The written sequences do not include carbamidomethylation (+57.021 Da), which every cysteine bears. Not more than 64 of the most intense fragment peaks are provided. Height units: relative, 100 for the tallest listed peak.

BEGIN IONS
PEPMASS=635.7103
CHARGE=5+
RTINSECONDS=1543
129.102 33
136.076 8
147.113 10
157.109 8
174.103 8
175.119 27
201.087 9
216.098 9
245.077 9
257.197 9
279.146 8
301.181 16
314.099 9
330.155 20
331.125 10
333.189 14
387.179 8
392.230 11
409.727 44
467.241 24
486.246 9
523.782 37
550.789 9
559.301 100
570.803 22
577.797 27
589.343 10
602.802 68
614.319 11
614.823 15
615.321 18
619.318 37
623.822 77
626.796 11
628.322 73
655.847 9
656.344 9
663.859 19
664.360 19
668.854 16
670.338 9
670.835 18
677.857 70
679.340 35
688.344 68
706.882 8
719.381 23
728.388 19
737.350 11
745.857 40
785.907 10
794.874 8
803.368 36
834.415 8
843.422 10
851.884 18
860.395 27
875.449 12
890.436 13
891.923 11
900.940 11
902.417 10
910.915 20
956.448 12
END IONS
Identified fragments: y1 +R = 175.119, y6^2 = 409.727, y7^2 +D = 467.241, y8^2 +L = 523.782, y9^2 +A = 559.301, y10^2 +E = 623.822, y11^2 +E = 688.344, y12^2 +D = 745.857, y13^2 +D = 803.368, y14^2 +N = 860.395, y15^2 +T = 910.915, b2 +KK = 257.197, b2^2 = 129.102, b11^2 = 577.797, b12^2 +T = 628.322, b13^2 +V = 677.857, y1-18 = 157.109, y9-17^2 = 550.789, y10-18^2 = 614.823, y11-18^2 = 679.340, y12-17^2 = 737.350, y14-17^2 = 851.884, b12-18^2 = 619.318, b13-18^2 = 668.854, b14-18^2 = 719.381, b17-17^2 = 891.923, EA internal = 201.087, TN internal = 216.098, DE internal = 245.077, TND internal = 331.125, y10-18^2 M+1 = 615.321
Possible sequences: {"KKASN[Deamidated]GNARPETVTNDDEEALDEETKRR": "good", "KKASNGN[Deamidated]ARPETVTNDDEEALDEETKRR": "speculative"}
These differ only in where the modification sits.
PTMs: deamidation on N5
Elemental formula: C127H212N42O53
Calculated mass: 3173.5185 Da
Protein match: RNA-binding protein 25 (RBM25, P49756)
Protein positions: 176-203
Protein's organism: Homo sapiens
Precursor neutral mass: 3173.515 Da
Stretches of unproven order: A3-E11, E23-R27

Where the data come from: The origin of the sample is Homo sapiens. Enzyme: trypsin. Fragmented using HCD.